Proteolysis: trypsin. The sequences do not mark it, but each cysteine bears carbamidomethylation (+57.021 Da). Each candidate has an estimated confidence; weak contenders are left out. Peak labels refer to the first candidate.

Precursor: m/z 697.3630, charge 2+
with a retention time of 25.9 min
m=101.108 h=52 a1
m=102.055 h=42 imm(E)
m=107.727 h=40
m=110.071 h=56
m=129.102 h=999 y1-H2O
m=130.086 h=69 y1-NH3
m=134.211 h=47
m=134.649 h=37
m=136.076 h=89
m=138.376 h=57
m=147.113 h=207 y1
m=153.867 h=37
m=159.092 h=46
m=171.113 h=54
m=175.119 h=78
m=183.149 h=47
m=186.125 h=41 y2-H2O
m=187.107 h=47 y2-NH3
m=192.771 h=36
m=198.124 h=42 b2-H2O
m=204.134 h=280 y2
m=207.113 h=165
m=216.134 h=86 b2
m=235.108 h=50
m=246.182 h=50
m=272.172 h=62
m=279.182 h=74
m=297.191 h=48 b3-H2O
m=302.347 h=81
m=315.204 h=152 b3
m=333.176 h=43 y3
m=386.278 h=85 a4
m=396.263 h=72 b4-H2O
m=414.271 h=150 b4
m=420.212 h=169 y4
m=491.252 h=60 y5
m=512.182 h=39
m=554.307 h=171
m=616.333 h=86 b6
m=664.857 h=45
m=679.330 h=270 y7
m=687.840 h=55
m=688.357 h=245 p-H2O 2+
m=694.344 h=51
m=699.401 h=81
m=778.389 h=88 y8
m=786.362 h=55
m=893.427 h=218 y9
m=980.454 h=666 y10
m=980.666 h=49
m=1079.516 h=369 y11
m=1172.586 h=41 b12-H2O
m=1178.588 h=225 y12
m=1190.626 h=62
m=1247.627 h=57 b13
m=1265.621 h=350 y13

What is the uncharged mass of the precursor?
1392.711 Da [(m/z − 1.00728) × 2].

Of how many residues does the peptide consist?
Length: 14 residues.

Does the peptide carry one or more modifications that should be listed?
No modifications to list.

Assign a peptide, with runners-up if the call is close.
KSVVSDVSTASEGK - 0.99

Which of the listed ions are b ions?
b2, b3, b4, b6 and b13.

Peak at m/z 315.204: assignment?
m/z 315.204 is assigned as b3, that is, the first 3 residues (KSV), charge 1+.